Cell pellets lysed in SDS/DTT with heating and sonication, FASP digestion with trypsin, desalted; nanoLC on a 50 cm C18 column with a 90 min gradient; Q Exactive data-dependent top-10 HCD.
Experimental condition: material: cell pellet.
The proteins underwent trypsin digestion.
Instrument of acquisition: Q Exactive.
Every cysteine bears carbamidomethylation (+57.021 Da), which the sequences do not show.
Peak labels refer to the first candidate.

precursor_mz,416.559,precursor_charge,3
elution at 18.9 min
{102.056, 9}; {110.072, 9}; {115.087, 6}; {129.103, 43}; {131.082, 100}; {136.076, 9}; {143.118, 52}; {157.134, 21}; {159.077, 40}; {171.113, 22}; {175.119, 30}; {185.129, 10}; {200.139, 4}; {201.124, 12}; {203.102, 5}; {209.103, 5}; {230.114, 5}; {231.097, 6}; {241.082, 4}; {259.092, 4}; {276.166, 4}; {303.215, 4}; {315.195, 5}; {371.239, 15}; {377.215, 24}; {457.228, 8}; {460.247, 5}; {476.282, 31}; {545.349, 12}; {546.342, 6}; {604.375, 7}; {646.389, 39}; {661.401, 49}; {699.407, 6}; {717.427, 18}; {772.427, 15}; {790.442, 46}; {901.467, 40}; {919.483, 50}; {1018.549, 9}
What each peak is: 175.119: y1, 276.166: y2, 377.215: y3, 476.282: y4, 604.375: y5, 661.401: y6, 790.442: y7, 919.483: y8, 460.247: y8 2+, 1018.549: y9, 159.077: b2, 230.114: b3, 772.427: y7-H2O, 901.467: y8-H2O, 131.082: a2, 143.118: int AV-CO, 171.113: int AV, 201.124: int VT, 203.102: int TT, 231.097: int EE-CO, 241.082: int EE-H2O, 259.092: int EE, 102.056: E immonium
Hits:
1. SAAVEEGKVTTR, 99%
PTMs: none | Formula: C51H90N16O20 | Calculated mass: 1246.6517 Da | Bonds covered: 10 of 11 | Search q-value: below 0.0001 | Measured neutral mass: 1246.655 Da